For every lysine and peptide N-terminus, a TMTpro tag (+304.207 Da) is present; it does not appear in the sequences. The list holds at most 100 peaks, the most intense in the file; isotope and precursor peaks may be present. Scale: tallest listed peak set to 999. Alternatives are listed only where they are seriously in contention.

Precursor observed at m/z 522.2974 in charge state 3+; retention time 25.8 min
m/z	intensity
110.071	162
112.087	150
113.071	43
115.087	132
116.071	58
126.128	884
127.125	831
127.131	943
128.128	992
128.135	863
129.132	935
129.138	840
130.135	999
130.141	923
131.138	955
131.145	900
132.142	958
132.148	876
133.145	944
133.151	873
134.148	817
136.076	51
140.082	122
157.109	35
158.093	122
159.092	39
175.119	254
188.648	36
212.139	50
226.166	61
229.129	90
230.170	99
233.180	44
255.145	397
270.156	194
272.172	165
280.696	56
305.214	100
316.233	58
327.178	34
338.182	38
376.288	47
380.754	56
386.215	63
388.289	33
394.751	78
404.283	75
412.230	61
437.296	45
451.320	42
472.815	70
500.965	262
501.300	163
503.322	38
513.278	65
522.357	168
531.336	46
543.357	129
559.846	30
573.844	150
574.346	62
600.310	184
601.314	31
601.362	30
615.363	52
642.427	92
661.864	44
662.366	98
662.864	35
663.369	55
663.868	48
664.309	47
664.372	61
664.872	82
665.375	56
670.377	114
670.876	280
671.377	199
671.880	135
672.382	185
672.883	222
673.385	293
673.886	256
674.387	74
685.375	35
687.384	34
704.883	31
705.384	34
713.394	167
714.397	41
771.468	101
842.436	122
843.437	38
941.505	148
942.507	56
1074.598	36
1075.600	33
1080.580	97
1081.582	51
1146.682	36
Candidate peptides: {"VRVELSTGM(ox)PR": "very strong"}
PTMs: oxidation on M9
Molecular formula: C60[13C]7H118N18[15N]2O20S
Monoisotopic mass: 1563.8728 Da
Mass error: -1.5 ppm
Backbone bonds with an ion: 7 of 10
Protein match: Serine/arginine-rich splicing factor 7 (SRSF7, Q16629)
Location: 77-87
Protein's organism: Homo sapiens
Neutral mass: 1563.870 Da
Residues whose order the peaks leave open: V3-E4, S6-G8
What each peak is: imm. R-NH3 112.087 | reporter ion 126.128 | reporter ion 127.125 | reporter ion 127.131 | reporter ion 128.128 | reporter ion 128.135 | reporter ion 129.132 | reporter ion 129.138 | reporter ion 130.135 | reporter ion 130.141 | reporter ion 131.138 | reporter ion 131.145 | reporter ion 132.142 | reporter ion 132.148 | reporter ion 133.145 | reporter ion 133.151 | reporter ion 134.148 | y1-H2O 157.109 | y1-NH3 158.093 | y1 175.119 | y2-NH3 255.145 | y2 272.172 | b2^2+ 280.696 | tag ion 305.214 | a1 376.288 | b4^2+ 394.751 | b1 404.283 | y4-CH4SO 412.230 | precursor-CH4SO^3+ 500.965 | precursor-CH4SO^3+ isotope 501.300 | y5-CH4SO 513.278 | b2-NH3 543.357 | b8^2+ 573.844 | b8^2+ isotope 574.346 | y6-CH4SO 600.310 | y6-CH4SO isotope 601.314 | b3-NH3 642.427 | y6 664.309 | y7-CH4SO 713.394 | y7-CH4SO isotope 714.397 | b4-NH3 771.468 | y8-CH4SO 842.436 | y8-CH4SO isotope 843.437 | y9-CH4SO 941.505 | y9-CH4SO isotope 942.507 | b8 1146.682

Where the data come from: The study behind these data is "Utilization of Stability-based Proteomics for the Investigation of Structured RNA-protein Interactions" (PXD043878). Source organism: Homo sapiens. Experimental condition: strain: LNCaP; material: nuclear lysate. Proteolytic enzyme: trypsin. Run on Orbitrap Exploris 480, fragmented with HCD.